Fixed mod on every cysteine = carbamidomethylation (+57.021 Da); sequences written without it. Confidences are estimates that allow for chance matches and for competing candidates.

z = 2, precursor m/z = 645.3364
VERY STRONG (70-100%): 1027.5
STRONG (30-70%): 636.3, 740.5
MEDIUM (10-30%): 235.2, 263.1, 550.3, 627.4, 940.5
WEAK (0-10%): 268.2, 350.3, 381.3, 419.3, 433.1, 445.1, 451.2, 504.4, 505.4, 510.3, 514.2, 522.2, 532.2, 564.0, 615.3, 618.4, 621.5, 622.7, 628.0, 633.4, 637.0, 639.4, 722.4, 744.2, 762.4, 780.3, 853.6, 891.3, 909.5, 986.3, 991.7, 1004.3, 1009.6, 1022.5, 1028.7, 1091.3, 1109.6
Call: YVSSLTEEISR(+6.02)
Match probability: 99%
Competing matches: n/a
Chemical formula: C49[13C]6H90N14O21
Theoretical neutral mass: 1288.6606 Da
Matched intensity: 89%
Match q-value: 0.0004
Protein: Protein ERGIC-53 (Lman1, Q9D0F3)
Protein's organism: Mus musculus
Neutral mass: 1288.658 Da
Ions assigned:
ion	m/z
a(2)	235.2
b(2)	263.1
y(2)	268.2
b(3)	350.3
y(3)	381.3
y(9)-H2O^2	505.4
y(4)	510.3
y(9)^2	514.2
a(5)	522.2
b(5)-H2O	532.2
b(5)	550.3
y(5)-H2O	621.5
b(6)-H2O	633.4
p-H2O^2	636.3
y(5)	639.4
y(6)-H2O	722.4
y(6)	740.5
b(7)-H2O	762.4
b(7)	780.3
y(7)	853.6
b(8)	909.5
y(8)	940.5
y(9)-H2O	1009.6
b(9)	1022.5
y(9)	1027.5
y(9) isotope	1028.7

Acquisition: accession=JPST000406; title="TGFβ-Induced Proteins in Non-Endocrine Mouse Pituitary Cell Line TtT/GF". Species: Mus musculus. Experimental condition: strain: TtT/GF; material: cultured cells; silac mix: vehicle (light) and TGFβ (heavy); fraction: fraction 4. The peptides result from digestion with trypsin. What were the spectra measured on? LTQ Orbitrap. Fragments were measured at unit resolution, so match them within 0.5 m/z.